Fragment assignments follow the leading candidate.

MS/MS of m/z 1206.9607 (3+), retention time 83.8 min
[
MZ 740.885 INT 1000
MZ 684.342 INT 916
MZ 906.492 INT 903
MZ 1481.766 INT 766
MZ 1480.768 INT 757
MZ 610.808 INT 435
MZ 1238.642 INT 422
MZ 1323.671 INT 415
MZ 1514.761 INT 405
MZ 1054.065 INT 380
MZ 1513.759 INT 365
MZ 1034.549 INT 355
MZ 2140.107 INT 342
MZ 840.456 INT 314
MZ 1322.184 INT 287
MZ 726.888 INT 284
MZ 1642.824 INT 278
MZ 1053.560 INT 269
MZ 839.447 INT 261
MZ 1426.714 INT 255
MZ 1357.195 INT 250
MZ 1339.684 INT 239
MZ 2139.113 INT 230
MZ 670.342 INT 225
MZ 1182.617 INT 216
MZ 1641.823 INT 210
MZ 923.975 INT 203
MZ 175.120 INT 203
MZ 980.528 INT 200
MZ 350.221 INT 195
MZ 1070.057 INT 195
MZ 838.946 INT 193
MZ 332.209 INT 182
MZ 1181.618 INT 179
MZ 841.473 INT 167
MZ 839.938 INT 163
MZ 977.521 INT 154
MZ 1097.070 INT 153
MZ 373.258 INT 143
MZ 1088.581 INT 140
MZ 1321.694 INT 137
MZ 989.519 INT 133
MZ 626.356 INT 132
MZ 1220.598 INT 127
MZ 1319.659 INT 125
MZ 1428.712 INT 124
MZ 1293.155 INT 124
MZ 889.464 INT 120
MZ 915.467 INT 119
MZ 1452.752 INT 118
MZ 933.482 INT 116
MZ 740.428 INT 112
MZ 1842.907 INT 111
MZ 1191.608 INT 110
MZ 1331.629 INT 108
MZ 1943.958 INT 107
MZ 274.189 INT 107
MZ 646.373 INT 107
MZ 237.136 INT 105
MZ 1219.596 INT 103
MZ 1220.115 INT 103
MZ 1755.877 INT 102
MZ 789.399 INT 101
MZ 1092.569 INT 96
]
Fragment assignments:
175.120 → y1 +R
274.189 → y2 +V
373.258 → y3 +V
646.373 → y5 +C[Carbamidomethyl]L
906.492 → y7 +PY
1181.618 → y9 +FQ
1238.642 → y10 +G
1339.684 → y11 +T
670.342 → y11^2+
1426.714 → y12 +S
1513.759 → y13 +S
1641.823 → y14 +Q
2139.113 → y19
1070.057 → y19^2+
1321.694 → y24^2+
840.456 → b7
977.521 → b8 +H
1034.549 → b9 +G
1220.598 → b11 +GE
610.808 → b11^2+
684.342 → b12^2+ +F
1480.768 → b13 +I
740.885 → b13^2+
789.399 → b14^2+ +P
838.946 → b15^2+ +V
889.464 → b16^2+ +T
989.519 → b18^2+ +SL
1053.560 → b19^2+ +Q
1097.070 → b20^2+ +S
1293.155 → b24^2+
1357.195 → b25^2+ +Q
1191.608 → y21-NH3^2+
923.975 → b17-H2O^2+
980.528 → b18-H2O^2+
1182.617 → b22-NH3^2+
626.356 → internal-PVTSLQ
839.447 → b15^2+ 13C
1054.065 → b19^2+ 13C
1481.766 → b13 13C
1514.761 → y13 13C
1642.824 → y14 13C
2140.107 → y19 13C
Top candidate: RVVQELDHGGEFIPVTSLQSSTGFQPYC[Carbamidomethyl]LVVR (prob. 99%)
Modified residues: carbamidomethylation on C28 | Elemental formula: C161H252N44O49S | Precursor mass error: +8.3 ppm | Cleavages seen: 21 of 31 | Protein match: Gasdermin-D (GSDMD, P57764) | Neutral mass: 3617.860 Da

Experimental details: The sample material stems from Homo sapiens. The protease here was trypsin. Fragmentation used: HCD.